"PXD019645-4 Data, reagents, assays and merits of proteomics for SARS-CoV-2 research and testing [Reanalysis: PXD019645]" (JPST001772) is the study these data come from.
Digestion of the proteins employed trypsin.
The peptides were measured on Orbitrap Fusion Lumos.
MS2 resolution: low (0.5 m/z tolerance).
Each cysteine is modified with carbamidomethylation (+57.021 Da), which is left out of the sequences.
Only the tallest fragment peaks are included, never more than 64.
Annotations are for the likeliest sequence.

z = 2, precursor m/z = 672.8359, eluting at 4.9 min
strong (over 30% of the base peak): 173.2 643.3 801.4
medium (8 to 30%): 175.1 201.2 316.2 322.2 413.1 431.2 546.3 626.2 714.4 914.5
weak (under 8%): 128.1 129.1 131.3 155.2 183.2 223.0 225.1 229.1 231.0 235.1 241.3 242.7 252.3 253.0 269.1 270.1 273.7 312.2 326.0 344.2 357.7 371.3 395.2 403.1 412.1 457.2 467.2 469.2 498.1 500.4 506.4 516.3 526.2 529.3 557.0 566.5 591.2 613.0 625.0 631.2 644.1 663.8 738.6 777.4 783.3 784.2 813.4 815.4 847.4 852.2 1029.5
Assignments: a2 at 173.2, y1 at 175.1, b2 at 201.2, y2 at 312.2, b3 at 316.2, y6++ at 357.7, a4 at 403.1, b4-H2O at 413.1, b4 at 431.2, a5 at 516.3, b5-H2O at 526.2, y4-NH3 at 529.3, y4 at 546.3, y5-NH3 at 626.2, b6 at 631.2, y5 at 643.3, y5 isotope at 644.1, p-H2O++ at 663.8, y6 at 714.4, y7 at 801.4, y8 at 914.5
Peptide matches:
1. SLDDLSAPPHHR (0.99)
Modified residues: none
Molecular formula: C57H89N19O19
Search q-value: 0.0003
Neutral mass: 1343.657 Da
Stretches of unproven order: S1-L2, P9-H10